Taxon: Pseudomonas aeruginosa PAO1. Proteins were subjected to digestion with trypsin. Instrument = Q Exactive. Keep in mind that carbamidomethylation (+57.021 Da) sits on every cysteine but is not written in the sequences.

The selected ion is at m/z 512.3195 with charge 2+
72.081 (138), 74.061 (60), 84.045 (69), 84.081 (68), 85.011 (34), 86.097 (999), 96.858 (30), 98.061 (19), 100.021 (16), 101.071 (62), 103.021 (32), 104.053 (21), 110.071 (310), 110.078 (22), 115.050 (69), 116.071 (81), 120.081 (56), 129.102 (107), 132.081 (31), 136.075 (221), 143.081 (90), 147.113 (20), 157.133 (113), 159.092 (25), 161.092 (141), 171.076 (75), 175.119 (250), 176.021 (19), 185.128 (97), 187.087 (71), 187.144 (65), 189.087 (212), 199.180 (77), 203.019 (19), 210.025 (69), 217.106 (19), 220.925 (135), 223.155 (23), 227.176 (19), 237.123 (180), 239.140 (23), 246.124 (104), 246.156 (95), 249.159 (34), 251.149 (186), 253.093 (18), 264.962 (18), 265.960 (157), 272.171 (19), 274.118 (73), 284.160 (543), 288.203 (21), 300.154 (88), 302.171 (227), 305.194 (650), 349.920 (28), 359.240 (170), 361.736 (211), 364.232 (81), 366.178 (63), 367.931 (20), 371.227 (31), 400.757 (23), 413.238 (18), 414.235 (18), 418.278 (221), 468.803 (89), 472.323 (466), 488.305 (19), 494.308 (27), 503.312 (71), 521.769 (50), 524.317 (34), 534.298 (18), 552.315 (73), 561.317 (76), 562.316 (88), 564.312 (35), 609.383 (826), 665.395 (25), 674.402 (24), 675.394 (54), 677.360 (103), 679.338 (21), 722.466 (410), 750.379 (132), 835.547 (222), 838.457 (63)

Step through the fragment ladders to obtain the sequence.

The precursor ion (m/z 512.3195, charge 2+) has a neutral mass of 1022.624 Da.

y series, read from the C-terminus, starting from water plus a proton (19.018):
y1 175.119: +156.101 = R
y2 246.156: +71.037 = A
y3 359.240: +113.084 = L/I
y4 472.323: +113.083 = L/I
y5 609.383: +137.060 = H
y6 722.466: +113.083 = L/I
y7 835.547: +113.081 = L/I
Gap between the last y ion and the whole peptide (MH+): 188.08 = maybe S + T; order not shown

b series, N-terminal end first, starting from the mass of a proton (1.007):
b2 189.087: +188.080 = maybe G + M, or S + T; order not shown
b3 302.171: +113.084 = L/I
b5 552.315: +250.144 = maybe H + L/I; order not shown
b6 665.395: +113.080 = L/I
How far from the last b ion to MH+ minus water? 340.23 = residues left unassigned

What the steps support is <gap 188.080>LLHLLAR; they leave the rest open. Mass does not tell L from I, so L stands for either.

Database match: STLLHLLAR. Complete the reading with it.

ST accounts for the 188.080 gap (calc. 188.080).
Peptide mass: 1022.624 Da (calculated).

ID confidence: 99%
Matched peaks: y1 (175.119) | y2 (246.156) | y3 (359.240) | y4 (472.323) | y5 (609.383) | y5^2+ (305.194) | y6 (722.466) | y6^2+ (361.736) | y7 (835.547) | y7^2+ (418.278) | y8^2+ (468.803) | b2 (189.087) | b3 (302.171) | b5 (552.315) | b6 (665.395) | b2-H2O (171.076) | b3-H2O (284.160) | b5-H2O (534.298) | a2 (161.092) | a5 (524.317) | prec-H2O^2+ (503.312) | internal LA-CO (157.133) | internal LA (185.128) | internal LL-CO (199.180) | internal LH-CO (223.155) | internal LL (227.176) | internal LH (251.149) | internal LLH (364.232) | imm. T (74.061) | imm. L/I (86.097) | imm. H (110.071)